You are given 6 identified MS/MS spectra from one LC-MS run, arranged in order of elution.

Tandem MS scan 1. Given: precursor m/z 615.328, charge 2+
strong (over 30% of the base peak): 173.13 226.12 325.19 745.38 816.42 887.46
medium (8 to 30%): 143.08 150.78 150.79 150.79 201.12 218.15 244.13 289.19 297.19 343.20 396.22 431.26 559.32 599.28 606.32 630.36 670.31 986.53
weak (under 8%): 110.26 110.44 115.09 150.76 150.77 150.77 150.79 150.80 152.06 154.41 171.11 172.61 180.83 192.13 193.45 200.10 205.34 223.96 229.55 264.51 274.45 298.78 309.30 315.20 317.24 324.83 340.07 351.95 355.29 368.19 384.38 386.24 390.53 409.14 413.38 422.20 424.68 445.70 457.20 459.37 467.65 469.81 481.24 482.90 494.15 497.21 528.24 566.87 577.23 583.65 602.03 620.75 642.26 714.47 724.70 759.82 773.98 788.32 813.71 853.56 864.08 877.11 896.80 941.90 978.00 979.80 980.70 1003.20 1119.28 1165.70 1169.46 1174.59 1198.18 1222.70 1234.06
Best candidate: AATVAADAQAAAAK
Certainty: 99%
PTMs: none
Elemental formula: C51H88N16O19
Share of listed intensity explained: 46%
Peak labels: y10 887.46, y9 816.42, b3-H2O 226.12, y8 745.38, b4-H2O 325.19, b3 244.13, y7 630.36, y11 986.53, b5-H2O 396.22, y2-NH3 201.12, parent-H2O(2+) 606.32, b4 343.20, y5 431.26, b2 143.08, y3 289.19, y6 559.32, y2 218.15, a2 115.09, a4 315.20, int(AQ) 200.10, int(VA) 171.11

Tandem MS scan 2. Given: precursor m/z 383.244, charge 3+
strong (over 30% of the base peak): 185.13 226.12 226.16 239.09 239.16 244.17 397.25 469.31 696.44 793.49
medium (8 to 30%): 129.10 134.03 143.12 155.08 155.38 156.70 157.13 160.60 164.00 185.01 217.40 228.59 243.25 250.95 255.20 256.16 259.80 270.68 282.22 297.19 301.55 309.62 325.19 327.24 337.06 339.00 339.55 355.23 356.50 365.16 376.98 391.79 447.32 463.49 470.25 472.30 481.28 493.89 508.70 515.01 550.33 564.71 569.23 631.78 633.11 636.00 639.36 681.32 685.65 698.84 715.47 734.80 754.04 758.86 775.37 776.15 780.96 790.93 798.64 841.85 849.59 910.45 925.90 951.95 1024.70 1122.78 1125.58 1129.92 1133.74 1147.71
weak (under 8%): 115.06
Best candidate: LAAVPGAVPKPK
Certainty: 99%
PTMs: none
Elemental formula: C54H94N14O13
Share of listed intensity explained: 42%
Peak labels: y2 244.17, y4 469.31, y2-H2O 226.16, y8(2+) 397.25, int(PGA) 226.12, y8 793.49, y7 696.44, b2 185.13, a2 157.13, y1-H2O 129.10, b3 256.16, int(PGAVPK) 550.33, int(AVPG) 325.19, parent 1147.71, b4 355.23, a4 327.24

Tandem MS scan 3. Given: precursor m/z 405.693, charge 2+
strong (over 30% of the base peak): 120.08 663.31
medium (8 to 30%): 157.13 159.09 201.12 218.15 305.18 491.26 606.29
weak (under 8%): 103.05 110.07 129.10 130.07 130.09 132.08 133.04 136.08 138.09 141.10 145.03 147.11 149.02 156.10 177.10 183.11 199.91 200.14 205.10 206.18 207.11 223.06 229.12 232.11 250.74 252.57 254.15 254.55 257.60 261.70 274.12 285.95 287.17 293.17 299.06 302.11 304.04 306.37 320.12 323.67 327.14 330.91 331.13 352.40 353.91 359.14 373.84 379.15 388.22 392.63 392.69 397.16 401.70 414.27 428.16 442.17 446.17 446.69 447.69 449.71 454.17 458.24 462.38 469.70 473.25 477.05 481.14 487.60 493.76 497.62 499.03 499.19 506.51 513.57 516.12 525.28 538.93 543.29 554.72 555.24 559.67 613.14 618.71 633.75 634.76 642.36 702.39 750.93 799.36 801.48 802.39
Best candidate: FGDWSAK
Certainty: 99%
PTMs: none
Elemental formula: C38H51N9O11
Share of listed intensity explained: 66%
Peak labels: immonium F 120.08, y6 663.31, y2-NH3 201.12, y4 491.26, immonium W 159.09, y2 218.15, y5 606.29, y3 305.18, y1-H2O 129.10, y1 147.11, a2 177.10, y1-NH3 130.09, b2 205.10, y4-H2O 473.25, y3-H2O 287.17, b3 320.12, int(GDW) 359.14, int(WS) 274.12, b3-H2O 302.11, y2-H2O 200.14, int(GDWS) 446.17

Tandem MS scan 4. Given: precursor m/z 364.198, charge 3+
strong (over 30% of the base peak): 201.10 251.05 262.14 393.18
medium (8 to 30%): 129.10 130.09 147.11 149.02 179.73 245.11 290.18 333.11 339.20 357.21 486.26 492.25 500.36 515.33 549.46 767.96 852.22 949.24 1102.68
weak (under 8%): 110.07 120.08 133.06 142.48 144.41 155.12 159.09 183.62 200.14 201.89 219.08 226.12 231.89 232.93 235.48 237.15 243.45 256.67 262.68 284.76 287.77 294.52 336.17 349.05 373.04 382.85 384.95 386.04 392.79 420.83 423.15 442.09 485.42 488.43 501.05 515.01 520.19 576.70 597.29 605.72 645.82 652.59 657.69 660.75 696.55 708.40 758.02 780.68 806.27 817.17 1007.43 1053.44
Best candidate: DKLELVMDK
Certainty: 99%
PTMs: none
Elemental formula: C47H83N11O16S
Share of listed intensity explained: 27%
Peak labels: y2 262.14, y3 393.18, y1-H2O 129.10, y1 147.11, y4 492.25, y1-NH3 130.09, b4 486.26, y2-NH3 245.11, b3-H2O 339.20, b3 357.21, b2-H2O 226.12

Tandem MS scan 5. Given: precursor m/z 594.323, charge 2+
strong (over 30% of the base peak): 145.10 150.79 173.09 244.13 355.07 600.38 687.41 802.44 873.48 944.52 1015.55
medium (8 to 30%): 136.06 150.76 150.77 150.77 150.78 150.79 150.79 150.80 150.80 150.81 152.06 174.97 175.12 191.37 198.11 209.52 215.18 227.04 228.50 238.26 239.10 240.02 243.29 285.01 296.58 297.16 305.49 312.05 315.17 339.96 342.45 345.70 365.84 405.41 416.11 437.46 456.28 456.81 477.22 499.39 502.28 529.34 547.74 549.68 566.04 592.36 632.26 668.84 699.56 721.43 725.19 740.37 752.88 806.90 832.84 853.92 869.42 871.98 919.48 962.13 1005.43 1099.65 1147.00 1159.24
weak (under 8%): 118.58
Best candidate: TAAAADSALAGLR
Certainty: 99%
PTMs: none
Elemental formula: C49H86N16O18
Share of listed intensity explained: 38%
Peak labels: y8 802.44, y9 873.48, a2 145.10, y7 687.41, y10 944.52, b2 173.09, b3 244.13, y11 1015.55, y6 600.38, y1 175.12, b4 315.17, y5 529.34, b4-H2O 297.16

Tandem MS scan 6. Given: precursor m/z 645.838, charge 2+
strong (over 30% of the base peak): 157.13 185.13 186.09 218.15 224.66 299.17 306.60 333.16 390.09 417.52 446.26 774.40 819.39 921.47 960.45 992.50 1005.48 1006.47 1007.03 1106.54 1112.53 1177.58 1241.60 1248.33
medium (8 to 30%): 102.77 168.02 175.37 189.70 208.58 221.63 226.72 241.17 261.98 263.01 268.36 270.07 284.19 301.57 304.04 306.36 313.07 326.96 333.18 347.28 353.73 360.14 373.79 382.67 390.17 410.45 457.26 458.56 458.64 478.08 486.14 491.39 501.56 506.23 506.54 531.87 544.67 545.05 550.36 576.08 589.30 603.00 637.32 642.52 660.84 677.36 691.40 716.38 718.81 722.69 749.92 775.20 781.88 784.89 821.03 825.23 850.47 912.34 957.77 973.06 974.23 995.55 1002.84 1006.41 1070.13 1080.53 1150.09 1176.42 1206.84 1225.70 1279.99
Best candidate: IANAFDNVIDAK
Certainty: 99%
PTMs: none
Elemental formula: C57H91N15O19
Share of listed intensity explained: 25%
Peak labels: y8 921.47, a2 157.13, b3 299.17, y7 774.40, y10 1106.54, b2 185.13, y11 1177.58, int(NAF) 333.16, y4 446.26, y9 992.50, y2 218.15, y3 333.18, parent-NH3(2+) 637.32, y11(2+) 589.30

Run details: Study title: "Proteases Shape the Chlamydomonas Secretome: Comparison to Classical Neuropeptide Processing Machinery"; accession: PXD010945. The sample derives from Chlamydomonas reinhardtii. Experimental condition: material: soluble secretome of mating gametes; extract: SDS-PAGE gel slice, tryptic digest. The enzyme used for digestion was trypsin. Instrument used: Orbitrap Fusion.